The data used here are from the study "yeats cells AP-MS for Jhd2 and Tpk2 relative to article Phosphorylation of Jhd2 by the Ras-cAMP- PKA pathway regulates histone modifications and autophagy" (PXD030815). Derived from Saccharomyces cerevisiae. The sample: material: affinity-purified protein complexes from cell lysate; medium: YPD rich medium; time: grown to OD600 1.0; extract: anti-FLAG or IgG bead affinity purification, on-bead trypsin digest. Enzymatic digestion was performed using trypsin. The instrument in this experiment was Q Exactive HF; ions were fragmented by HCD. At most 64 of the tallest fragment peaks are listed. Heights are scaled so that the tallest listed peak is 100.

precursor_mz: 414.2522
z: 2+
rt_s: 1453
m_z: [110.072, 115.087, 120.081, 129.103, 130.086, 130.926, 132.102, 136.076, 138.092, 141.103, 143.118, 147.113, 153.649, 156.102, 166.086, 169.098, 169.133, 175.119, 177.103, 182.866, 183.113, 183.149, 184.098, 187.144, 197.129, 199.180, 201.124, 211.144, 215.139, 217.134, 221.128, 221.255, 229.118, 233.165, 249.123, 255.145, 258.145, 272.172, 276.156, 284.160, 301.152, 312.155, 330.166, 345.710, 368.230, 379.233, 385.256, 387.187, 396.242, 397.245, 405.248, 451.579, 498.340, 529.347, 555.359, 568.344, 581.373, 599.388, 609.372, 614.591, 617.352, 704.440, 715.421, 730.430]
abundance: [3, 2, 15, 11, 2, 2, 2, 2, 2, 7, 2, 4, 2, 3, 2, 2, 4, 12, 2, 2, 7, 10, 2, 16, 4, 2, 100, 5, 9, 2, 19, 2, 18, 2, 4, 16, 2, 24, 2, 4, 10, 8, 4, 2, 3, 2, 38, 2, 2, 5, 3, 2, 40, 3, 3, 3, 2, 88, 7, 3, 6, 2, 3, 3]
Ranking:
1) DLTIIPR	very high
Modifications: none
Elemental formula: C37H66N10O11
Calculated monoisotopic mass: 826.4913 Da
Bonds covered: 5 of 6
Protein: Clustered mitochondria protein 1 (CLU1, Q03690)
Taxon: Saccharomyces cerevisiae
Specificity: one end was not made by the enzyme
Fragment annotation: y1 = 175.12 | IP-CO internal = 183.15 | LT-CO internal = 187.14 | LT-H2O internal = 197.13 | a2 = 201.12 | IP internal = 211.14 | LT internal = 215.14 | b2 = 229.12 | y2-NH3 = 255.15 | y2 = 272.17 | b3-H2O = 312.16 | b3 = 330.17 | y3-NH3 = 368.23 | y3 = 385.26 | precursor-H2O 2+ = 405.25 | y4 = 498.34 | y5-H2O = 581.37 | y5 = 599.39